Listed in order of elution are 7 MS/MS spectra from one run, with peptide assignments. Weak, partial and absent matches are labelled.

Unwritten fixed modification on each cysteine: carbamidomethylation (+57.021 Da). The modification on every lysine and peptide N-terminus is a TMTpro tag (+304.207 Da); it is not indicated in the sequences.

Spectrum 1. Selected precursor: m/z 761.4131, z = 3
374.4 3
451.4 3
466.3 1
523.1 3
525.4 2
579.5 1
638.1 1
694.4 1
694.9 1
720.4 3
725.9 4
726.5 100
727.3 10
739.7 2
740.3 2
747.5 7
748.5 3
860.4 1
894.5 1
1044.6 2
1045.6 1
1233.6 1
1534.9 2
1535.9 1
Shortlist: {"LEQGQAIDDLM[+15.9949]PAQK selected as M+1": "55%", "LEQ[+0.9840]GQAIDDLM[+15.9949]PAQK": "10%", "LEQGQ[+0.9840]AIDDLM[+15.9949]PAQK": "5%"}
Fragment annotation, assuming the first: 374.4 y4++, 451.4 y1+, 523.1 b7++, 579.5 y2+, 747.5 y4+, 748.5 y4+ isotope, 894.5 y5+, 1044.6 b7+, 1045.6 b7+ isotope, 1534.9 b11+, 1535.9 b11+ isotope

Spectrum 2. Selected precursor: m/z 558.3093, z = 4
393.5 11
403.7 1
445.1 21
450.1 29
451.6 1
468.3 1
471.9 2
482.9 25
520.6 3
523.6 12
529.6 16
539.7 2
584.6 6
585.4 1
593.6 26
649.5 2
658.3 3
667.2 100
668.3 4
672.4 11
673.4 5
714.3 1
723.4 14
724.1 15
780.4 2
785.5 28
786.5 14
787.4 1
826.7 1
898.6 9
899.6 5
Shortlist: {"YFGLLFQDHPEQK": "99%"}
Calculated mass: 2229.2079 Da
Protein: Band 4.1-like protein 2 (Epb41l2, O70318)
Specificity: one end was not made by the enzyme
Residues the ladder does not order: Y1-G3, H9-K13
Fragment annotation: 393.5 b4++, 445.1 y8+++, 450.1 b5++, 471.9 y5++, 482.9 y9+++, 523.6 b6++, 529.6 y6++, 593.6 y7++, 667.2 y8++, 672.4 b3+, 673.4 b3+ isotope, 723.4 y9++, 785.5 b4+, 786.5 b4+ isotope, 898.6 b5+, 899.6 b5+ isotope

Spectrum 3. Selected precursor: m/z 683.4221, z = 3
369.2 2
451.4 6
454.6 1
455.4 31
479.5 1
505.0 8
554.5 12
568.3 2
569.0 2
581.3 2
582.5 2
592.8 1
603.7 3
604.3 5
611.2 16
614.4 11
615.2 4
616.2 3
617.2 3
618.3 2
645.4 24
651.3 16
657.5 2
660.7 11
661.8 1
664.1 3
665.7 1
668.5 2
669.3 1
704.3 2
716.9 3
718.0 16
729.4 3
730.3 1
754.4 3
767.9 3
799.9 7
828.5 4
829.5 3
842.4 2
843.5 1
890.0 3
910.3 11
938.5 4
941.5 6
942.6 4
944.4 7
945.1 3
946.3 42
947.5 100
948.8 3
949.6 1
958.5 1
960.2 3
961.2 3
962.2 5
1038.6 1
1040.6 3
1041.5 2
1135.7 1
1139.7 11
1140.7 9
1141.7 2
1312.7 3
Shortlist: {"KGDVVIVLTGWRP": "99%"}
Calculated mass: 2047.2439 Da
Protein: Pyruvate kinase PKM (Pkm, P52480)
Specificity: one end was not made by the enzyme
Residues the ladder does not order: K1-D3, T9-R12
Fragment annotation: 455.4 b3++, 505.0 b4++, 554.5 b5++, 611.2 b6++, 645.4 b12+++, 651.3 b7-H2O++, 660.7 b7++, 716.9 b8++, 729.4 y6+, 730.3 y6+ isotope, 828.5 y7+, 941.5 y8+, 942.6 y8+ isotope, 1040.6 y9+, 1041.5 y9+ isotope, 1139.7 y10+, 1140.7 y10+ isotope

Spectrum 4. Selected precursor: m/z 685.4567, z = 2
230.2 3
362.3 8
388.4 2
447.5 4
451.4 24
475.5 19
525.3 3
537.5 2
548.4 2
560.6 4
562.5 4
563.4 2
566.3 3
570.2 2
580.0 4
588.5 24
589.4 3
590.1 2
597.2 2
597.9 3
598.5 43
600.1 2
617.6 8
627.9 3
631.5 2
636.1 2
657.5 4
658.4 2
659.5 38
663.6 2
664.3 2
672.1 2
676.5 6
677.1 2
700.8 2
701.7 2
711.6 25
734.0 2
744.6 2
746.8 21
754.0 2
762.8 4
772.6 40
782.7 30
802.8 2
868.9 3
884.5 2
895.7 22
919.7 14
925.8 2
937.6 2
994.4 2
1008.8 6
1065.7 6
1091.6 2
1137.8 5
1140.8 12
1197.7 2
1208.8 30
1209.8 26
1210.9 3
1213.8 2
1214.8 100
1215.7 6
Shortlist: {"GLLAIFK": "50%", "GIIAIFK": "50%"}
Leucine and isoleucine cannot be told apart here.
Fragment annotation, assuming the first: 362.3 b1+, 447.5 a2+, 451.4 y1+, 475.5 b2+, 560.6 a3+, 588.5 b3+, 589.4 b3+ isotope, 598.5 y2+, 659.5 b4+, 676.5 precursor-H2O++, 711.6 y3+, 744.6 a5+, 772.6 b5+, 782.7 y4+, 895.7 y5+, 919.7 b6+, 1008.8 y6+

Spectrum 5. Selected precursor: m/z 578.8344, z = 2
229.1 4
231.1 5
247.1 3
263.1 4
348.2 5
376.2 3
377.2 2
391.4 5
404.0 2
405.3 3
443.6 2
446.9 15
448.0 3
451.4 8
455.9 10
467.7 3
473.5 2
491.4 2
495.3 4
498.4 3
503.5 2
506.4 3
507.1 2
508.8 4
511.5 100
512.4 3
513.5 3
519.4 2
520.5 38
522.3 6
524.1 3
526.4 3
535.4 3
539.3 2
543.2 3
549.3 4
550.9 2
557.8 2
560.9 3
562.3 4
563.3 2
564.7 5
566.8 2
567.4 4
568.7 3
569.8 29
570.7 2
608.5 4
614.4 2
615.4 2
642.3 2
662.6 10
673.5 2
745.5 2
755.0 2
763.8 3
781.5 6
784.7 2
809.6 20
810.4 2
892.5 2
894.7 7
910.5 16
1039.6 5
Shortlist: {"MLLFTEV": "98%"}
Calculated mass: 1155.6534 Da
Protein: Rab GDP dissociation inhibitor beta (Gdi2, Q61598)
Specificity: one end was not made by the enzyme
Residues the ladder does not order: M1-L2
Fragment annotation: 229.1 y2-H2O+, 247.1 y2+, 348.2 y3+, 495.3 y4+, 549.3 b2+, 569.8 precursor-H2O++, 608.5 y5+, 662.6 b3+, 809.6 b4+, 910.5 b5+, 1039.6 b6+

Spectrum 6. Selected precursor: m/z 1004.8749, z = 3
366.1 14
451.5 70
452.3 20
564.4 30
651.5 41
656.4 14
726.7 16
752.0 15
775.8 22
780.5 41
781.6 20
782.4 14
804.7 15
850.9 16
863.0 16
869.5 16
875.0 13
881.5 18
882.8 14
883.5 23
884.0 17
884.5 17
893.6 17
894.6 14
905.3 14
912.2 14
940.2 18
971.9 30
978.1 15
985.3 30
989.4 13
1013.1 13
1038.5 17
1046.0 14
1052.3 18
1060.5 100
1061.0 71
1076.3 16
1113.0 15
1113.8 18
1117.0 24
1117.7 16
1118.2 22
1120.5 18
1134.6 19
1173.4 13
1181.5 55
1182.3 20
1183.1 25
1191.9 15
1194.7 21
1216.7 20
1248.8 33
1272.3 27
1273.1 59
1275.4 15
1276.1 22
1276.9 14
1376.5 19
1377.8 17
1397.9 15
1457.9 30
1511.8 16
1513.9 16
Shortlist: {"ELDLSNNCM[+15.9949]GGPGVLQLLESLK selected as M+1": "50%", "ELDLSNNCMGGP[+15.9949]GVLQLLESLK selected as M+1": "30%"}
Same sequence; the site is what is uncertain.
Protein: Ribonuclease inhibitor (Rnh1, Q91VI7)
Fragment annotation, assuming the first: 451.5 y1+, 452.3 y1+ isotope, 564.4 y2+, 651.5 y3+, 780.5 y4+, 781.6 y4+ isotope, 881.5 y14++, 893.6 y5+, 1060.5 b17++, 1117.0 b18++, 1117.7 y7-NH3+, 1134.6 y7+, 1181.5 b19++, 1272.3 b21-H2O++, 1397.9 b9+, 1511.8 b11+

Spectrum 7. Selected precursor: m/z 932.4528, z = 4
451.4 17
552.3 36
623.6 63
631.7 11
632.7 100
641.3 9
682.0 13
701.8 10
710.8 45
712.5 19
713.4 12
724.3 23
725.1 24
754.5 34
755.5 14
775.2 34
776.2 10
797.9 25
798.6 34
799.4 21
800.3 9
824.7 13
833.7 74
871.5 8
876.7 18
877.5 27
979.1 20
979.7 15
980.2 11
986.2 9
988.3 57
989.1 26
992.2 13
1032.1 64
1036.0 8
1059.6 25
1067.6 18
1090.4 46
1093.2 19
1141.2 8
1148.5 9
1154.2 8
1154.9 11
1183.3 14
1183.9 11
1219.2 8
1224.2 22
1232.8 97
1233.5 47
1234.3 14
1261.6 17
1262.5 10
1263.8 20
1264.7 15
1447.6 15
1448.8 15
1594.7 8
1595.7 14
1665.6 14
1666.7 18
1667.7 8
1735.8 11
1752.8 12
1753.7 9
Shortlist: {"WNS[+79.9663]NDFIDAFASPTEVEGVPDPTVMATK": "90%"}
Calculated mass: 3725.7821 Da
Protein: Membrane-associated phosphatidylinositol transfer protein 1 (Pitpnm1, O35954)
Residues the ladder does not order: W1-F6, D8-A9, P13-E15, P20-V24
Fragment annotation: 451.4 y1+, 552.3 y2+, 623.6 y3+, 632.7 y9++, 682.0 y10++, 710.8 y11++, 754.5 y4+, 755.5 y4+ isotope, 775.2 y12++, 824.7 y13++, 833.7 b11++, 979.1 y16-H2O++, 988.3 y16++, 1090.4 b16++, 1148.5 b6+, 1154.9 b17++, 1183.3 b18++, 1183.9 b19-H3PO4++, 1232.8 b19++, 1233.5 y21++, 1261.6 b7+, 1262.5 b7+ isotope, 1263.8 y9+, 1264.7 y9+ isotope, 1447.6 b9+, 1448.8 b9+ isotope, 1594.7 b10+, 1665.6 b11+, 1666.7 b11+ isotope, 1735.8 b12-NH3+, 1752.8 b12+, 1753.7 b12+ isotope

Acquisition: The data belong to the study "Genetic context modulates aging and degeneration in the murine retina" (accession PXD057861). Sample origin: Mus musculus. Proteomics part of a multi-omics study of retinal aging across nine genetically diverse mouse strains (C57BL/6J, 129S1/SvImJ, NZO/HlLtJ, WSB/EiJ, CAST/EiJ, PWK/PhJ, NOD/ShiLtJ, A/J, BALB/cJ) at 4, 12 and 18+ months in both sexes. Retinal samples were randomized into TMTpro 16-plex multiplexes with a pooled carrier channel, so each run mixes strains and ages. Half retinas extracted in methanol:acetonitrile:water, protein pellets resolubilized, reduced, alkylated, trypsin digested, C18 cleaned, TMTpro 16-plex labelled with pooled carrier; nanoLC 180 min on Orbitrap Eclipse with FAIMS, SPS MS3 real-time search, positive mode. Recorded for this sample: material: retina; mixed conditions: nine mouse strains at 4, 12 and 18 months, both sexes, plus pooled carrier channel. Protease: trypsin. Spectra from Orbitrap Eclipse, fragmentation method CID. Fragment m/z values are accurate only to about 0.5.